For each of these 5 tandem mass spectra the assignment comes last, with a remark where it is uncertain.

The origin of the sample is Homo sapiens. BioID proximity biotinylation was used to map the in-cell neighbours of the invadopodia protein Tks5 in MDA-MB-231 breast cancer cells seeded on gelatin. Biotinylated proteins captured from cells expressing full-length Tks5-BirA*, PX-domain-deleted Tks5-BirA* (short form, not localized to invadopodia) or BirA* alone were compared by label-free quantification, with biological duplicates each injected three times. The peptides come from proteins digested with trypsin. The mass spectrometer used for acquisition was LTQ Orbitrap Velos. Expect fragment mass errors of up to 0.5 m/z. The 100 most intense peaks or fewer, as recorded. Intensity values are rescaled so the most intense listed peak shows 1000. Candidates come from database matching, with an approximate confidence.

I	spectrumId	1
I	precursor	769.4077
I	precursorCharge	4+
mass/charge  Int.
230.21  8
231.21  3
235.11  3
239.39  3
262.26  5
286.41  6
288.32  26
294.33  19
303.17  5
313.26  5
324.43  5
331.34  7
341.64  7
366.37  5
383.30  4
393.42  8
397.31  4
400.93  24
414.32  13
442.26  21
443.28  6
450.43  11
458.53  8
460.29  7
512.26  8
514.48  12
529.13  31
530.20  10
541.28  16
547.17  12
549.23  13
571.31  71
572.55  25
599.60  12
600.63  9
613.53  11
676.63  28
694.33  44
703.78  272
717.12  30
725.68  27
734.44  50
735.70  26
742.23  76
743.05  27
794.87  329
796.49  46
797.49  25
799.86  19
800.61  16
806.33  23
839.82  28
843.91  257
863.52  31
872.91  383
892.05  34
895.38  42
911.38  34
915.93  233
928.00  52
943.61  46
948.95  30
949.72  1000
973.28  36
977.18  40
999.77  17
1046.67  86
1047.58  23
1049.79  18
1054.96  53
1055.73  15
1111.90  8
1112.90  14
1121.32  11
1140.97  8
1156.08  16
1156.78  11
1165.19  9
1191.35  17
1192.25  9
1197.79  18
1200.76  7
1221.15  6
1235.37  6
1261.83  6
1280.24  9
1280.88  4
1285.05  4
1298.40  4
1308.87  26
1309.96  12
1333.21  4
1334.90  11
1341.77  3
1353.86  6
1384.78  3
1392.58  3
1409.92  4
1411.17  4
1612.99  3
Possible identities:
1. [Carbamidomethyl]-TATESFASDPILYRPVAVALDTKGPEIR (50%)
2. TATE[Carbamidomethyl]SFASDPILYRPVAVALDTKGPEIR (35%)
The fragments leave the site open.
Taxon: Homo sapiens
Annotated peaks (best match): 949.72 y(17)^2, 872.91 y(24)^3, 794.87 y(22)^3, 703.78 y(19)^3, 843.91 y(23)^3, 915.93 y(25)^3, 571.31 y(5), 1054.96 y(19)^2, 796.49 b(14)-H2O^2, 694.33 b(6), 529.13 b(5)-H2O, 288.32 y(2), 400.93 y(7)^2, 442.26 b(4)-H2O, 530.20 b(5)-H2O 13C, 443.28 b(4)-H2O 13C

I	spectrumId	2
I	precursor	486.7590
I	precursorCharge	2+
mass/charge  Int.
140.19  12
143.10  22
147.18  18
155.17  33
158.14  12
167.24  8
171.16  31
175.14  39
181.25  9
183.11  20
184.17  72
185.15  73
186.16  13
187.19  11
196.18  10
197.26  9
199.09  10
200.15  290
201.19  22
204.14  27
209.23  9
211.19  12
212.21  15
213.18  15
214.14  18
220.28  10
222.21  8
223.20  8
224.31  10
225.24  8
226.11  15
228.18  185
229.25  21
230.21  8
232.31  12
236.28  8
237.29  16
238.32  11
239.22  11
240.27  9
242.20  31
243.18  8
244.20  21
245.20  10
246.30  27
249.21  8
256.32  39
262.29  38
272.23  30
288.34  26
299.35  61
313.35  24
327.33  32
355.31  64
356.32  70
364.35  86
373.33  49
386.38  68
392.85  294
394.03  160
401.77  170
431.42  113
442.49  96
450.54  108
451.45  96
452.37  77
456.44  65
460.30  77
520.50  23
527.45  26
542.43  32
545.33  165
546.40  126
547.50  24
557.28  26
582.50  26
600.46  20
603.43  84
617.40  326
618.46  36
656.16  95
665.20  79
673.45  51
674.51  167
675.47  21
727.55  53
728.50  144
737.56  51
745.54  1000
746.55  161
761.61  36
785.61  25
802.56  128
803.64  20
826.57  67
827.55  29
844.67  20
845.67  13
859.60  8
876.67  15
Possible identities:
1. [Carbamidomethyl]-AVQADGQVK (55%)
2. AVQAD[Carbamidomethyl]GQVK (10%)
The fragments leave the site open.
Annotated peaks (best match): 745.54 y(7), 617.40 y(6), 200.15 a(2), 228.18 b(2), 746.55 y(7) 13C, 728.50 y(7)-NH3, 546.40 y(5), 431.42 y(4), 373.33 y(7)^2, 618.46 y(6) 13C, 542.43 b(5), 246.30 y(2), 547.50 y(5) 13C, 600.46 y(6)-NH3

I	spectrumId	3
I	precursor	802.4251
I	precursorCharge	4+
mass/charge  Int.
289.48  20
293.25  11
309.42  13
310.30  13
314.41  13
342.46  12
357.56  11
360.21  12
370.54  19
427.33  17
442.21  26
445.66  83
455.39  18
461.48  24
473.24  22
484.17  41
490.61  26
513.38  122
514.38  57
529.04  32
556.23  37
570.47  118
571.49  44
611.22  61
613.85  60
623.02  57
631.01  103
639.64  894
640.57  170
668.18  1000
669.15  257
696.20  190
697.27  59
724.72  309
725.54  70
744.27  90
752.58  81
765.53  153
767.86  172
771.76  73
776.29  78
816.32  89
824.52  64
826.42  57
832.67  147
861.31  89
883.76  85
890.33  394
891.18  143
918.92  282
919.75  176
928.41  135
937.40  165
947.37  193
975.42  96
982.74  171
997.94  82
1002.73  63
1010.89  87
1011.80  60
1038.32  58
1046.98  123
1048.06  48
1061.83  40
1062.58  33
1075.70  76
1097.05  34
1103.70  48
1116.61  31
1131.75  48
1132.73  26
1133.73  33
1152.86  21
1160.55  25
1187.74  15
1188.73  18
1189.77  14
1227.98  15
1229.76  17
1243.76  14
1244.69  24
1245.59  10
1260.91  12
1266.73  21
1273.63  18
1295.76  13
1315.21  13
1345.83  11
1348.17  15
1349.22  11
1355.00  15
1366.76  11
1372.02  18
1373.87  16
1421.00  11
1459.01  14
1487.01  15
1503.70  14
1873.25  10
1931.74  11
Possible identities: unknown

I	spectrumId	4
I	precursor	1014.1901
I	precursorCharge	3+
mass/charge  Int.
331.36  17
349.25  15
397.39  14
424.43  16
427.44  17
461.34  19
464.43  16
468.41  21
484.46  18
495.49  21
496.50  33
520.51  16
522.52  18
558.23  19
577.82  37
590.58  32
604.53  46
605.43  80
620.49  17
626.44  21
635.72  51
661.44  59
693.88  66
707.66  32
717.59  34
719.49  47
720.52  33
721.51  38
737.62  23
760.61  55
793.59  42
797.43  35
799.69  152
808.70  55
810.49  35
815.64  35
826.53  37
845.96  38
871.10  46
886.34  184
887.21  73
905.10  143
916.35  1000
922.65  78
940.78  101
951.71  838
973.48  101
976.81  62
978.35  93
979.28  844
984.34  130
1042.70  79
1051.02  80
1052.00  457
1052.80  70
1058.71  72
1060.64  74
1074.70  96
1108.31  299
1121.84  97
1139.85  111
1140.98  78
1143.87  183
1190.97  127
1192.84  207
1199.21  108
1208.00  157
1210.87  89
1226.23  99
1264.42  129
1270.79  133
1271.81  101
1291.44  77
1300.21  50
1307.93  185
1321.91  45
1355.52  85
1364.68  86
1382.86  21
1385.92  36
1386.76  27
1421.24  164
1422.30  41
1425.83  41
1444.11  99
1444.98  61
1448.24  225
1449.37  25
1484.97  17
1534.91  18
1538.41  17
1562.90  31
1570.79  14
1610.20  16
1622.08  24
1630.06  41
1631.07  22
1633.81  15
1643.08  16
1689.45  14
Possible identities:
1. TVLLSIQALLSAPNPDDPLANDVAEQWK with a sodium ion in place of a proton (+21.982 Da); the site is not settled (90%)
Taxon: Homo sapiens
Annotated peaks: 916.35 y(16)^2, 951.71 y(17)^2, 1108.31 y(20)^2, 1192.84 b(12)-H2O, 1307.93 b(13) or y(24)^2, 886.34 b(17)^2, 1143.87 y(21)^2, 1208.00 y(22)^2, 1270.79 y(11), 1264.42 y(23)^2, 1190.97 b(23)^2, 1139.85 b(11), 1271.81 y(11) 13C, 1226.23 b(24)^2, 1121.84 b(11)-H2O, 1074.70 b(21)-H2O^2, 1210.87 b(12), 1364.68 y(25)^2, 922.65 b(9)-NH3, 1140.98 b(11) 13C, 1060.64 y(9), 661.44 y(5), 760.61 y(6), 808.70 b(8)-H2O, 826.53 b(8), 1385.92 y(12), 810.49 y(14)^2, 496.50 b(5)-H2O, 590.58 y(4), 1386.76 y(12) 13C, 737.62 b(7)-H2O, 495.49 y(8)^2, 427.44 b(4)

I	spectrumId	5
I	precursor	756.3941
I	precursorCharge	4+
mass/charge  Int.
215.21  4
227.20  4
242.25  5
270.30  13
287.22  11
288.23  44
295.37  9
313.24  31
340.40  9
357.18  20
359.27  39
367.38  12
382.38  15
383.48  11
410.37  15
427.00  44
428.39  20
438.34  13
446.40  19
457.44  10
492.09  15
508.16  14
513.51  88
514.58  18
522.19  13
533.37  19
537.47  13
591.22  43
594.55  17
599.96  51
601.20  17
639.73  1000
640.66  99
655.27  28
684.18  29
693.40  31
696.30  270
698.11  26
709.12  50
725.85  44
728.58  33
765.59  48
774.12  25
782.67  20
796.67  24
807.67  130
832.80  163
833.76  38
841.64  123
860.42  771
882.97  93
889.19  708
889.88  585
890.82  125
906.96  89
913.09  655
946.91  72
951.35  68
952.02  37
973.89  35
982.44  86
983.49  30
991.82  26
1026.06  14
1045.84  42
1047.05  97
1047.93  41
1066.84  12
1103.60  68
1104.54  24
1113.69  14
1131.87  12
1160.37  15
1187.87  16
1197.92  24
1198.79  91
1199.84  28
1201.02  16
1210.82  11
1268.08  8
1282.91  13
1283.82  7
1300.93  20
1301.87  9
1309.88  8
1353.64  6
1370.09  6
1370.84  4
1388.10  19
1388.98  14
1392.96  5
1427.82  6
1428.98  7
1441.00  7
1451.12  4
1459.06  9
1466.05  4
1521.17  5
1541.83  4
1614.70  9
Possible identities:
1. DGNASGTTLLEALDC[Carbamidomethyl]ILPPTR[Deamidated]PTDKPLR (70%)
Annotated peaks: 639.73 y(11)^2, 860.42 y(23)^3, 889.19 y(24)^3, 696.30 y(12)^2, 832.80 y(14)^2, 807.67 y(21)^3 or b(16)-H2O^2, 1047.05 y(18)^2, 513.51 y(4), 982.44 y(17)^2, 946.91 y(16)^2, 1103.60 y(19)^2, 288.23 y(2), 514.58 y(4) 13C